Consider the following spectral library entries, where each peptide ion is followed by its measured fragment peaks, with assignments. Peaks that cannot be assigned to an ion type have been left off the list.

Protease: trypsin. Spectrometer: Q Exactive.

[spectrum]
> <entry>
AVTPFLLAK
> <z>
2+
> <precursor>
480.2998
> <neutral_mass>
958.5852
# mass	relative abundance	annotation
70.066	18	immonium P
72.082	60	immonium V
74.061	16	immonium T
84.082	12	immonium K-NH3
86.097	55	immonium L/I
120.081	12	immonium F
129.103	17	y1-H2O
130.087	4	y1-NH3
143.119	100	a2
147.114	15	y1
171.114	74	b2
199.109	4	int. TP
201.125	5	y2-NH3
217.136	5	int. PF-CO
218.152	8	y2
245.131	9	int. PF
272.161	13	b3
331.235	9	y3
344.725	40	y6^2
346.179	5	int. TPF
358.215	15	int. PFL
386.244	5	y7-H2O^2
395.249	14	y7^2
435.774	3	y8-H2O^2
444.320	7	y4
459.264	4	int. TPFL
471.299	10	precursor-H2O^2
542.336	2	int. PFLLA
591.388	14	y5
688.443	38	y6
789.494	28	y7
Chance of being right: 99%

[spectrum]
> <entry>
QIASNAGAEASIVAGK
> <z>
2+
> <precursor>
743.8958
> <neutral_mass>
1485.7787
# mass	relative abundance	annotation
129.103	100	y1-H2O
130.087	21	y1-NH3
147.113	26	y1
186.124	30	y2-H2O
187.109	19	y2-NH3
204.135	25	y2
214.155	78	a2
242.150	45	b2
275.172	36	y3
296.161	9	b3-NH3
374.241	24	y4
568.273	23	b6-NH3
645.387	10	y7
734.902	43	precursor-H2O^2
735.383	32	precursor-NH3^2
774.431	22	y8
845.475	8	y9
902.498	52	y10
973.527	26	y11
982.450	11	b11-H2O
1087.576	9	y12
1095.540	10	b12-H2O
1245.644	56	y14
Chance of being right: 99%

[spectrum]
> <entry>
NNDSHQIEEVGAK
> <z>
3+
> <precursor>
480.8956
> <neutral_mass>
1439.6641
# mass	relative abundance	annotation
101.072	27	immonium Q
102.056	80	immonium E
110.072	41	immonium H
129.103	61	y1-H2O
130.087	33	y1-NH3
147.114	66	y1
212.067	31	b2-NH3
218.151	26	y2
225.100	29	int. SH
229.094	17	b2
275.173	100	y3
374.242	77	y4
485.276	19	y5-H2O
503.285	67	y5
505.770	41	y9^2
549.286	56	y10^2
598.291	15	y11-NH3^2
606.800	58	y11^2
614.319	42	y6-H2O
632.328	78	y6
655.310	25	y12-NH3^2
663.821	33	y12^2
679.245	13	b6-NH3
745.413	43	y7
873.472	39	y8
Chance of being right: 99%

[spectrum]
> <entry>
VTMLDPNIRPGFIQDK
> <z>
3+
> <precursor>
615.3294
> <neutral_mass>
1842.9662
# mass	relative abundance	annotation
129.103	8	y1-H2O
130.087	5	y1-NH3
147.114	10	y1
173.129	29	a2
183.114	8	b2-H2O
201.124	20	b2
205.101	10	int. TM-CO
212.104	3	int. PN
217.138	13	int. ML-CO
233.096	9	int. TM
245.134	4	int. ML
262.141	10	y2
314.155	9	b3-H2O
360.160	5	int. MLD
372.190	3	y3-H2O
373.172	5	y3-NH3
390.201	4	y3
481.289	3	int. PNIR
503.288	3	y4
634.348	5	y11-NH3^2
642.860	100	y11^2
700.373	18	y12^2
756.916	21	y13^2
804.432	6	y7
822.436	21	y14^2
872.961	11	y15^2
960.532	3	y8
1284.711	12	y11
1399.733	3	y12
Chance of being right: 99%

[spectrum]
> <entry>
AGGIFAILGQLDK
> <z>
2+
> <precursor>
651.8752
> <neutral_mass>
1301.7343
# mass	relative abundance	annotation
101.072	7	a2
120.081	28	immonium F
129.066	8	b2
129.103	16	y1-H2O
130.086	5	y1-NH3
143.118	33	int. GI-CO
147.113	12	y1
171.114	4	int. GI
185.129	4	int. AI
186.088	38	b3
191.119	4	int. FA-CO
219.114	12	int. FA
228.135	6	int. GGI
262.141	16	y2
271.177	99	a4
299.173	38	b4
318.182	4	int. GIF
332.198	12	int. IFA
375.228	14	y3
389.219	5	int. GIFA
412.258	7	int. ILGQ
414.200	5	int. GQLD
418.246	17	a5
446.242	14	b5
485.277	5	y4-H2O
486.258	5	y4-NH3
489.286	14	a6
503.284	9	y4
517.278	20	b6
560.306	60	y5
602.365	7	a7
630.366	12	b7
673.391	64	y6
743.442	4	b8
786.475	49	y7
857.512	66	y8
1004.581	100	y9
Chance of being right: 99%

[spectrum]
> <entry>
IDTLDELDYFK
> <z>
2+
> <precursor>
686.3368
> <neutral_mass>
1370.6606
# mass	relative abundance	annotation
102.055	10	immonium E
120.081	42	immonium F
129.103	45	y1-H2O
130.087	13	y1-NH3
136.076	28	immonium Y
147.113	33	y1
201.124	48	a2
229.119	87	b2
294.182	19	y2
312.156	30	b3-H2O
330.167	43	b3
457.246	33	y3
473.189	6	int. DELD
814.402	28	y6
929.426	100	y7
1042.507	34	y8
1143.564	41	y9
1258.589	42	y10
Chance of being right: 99%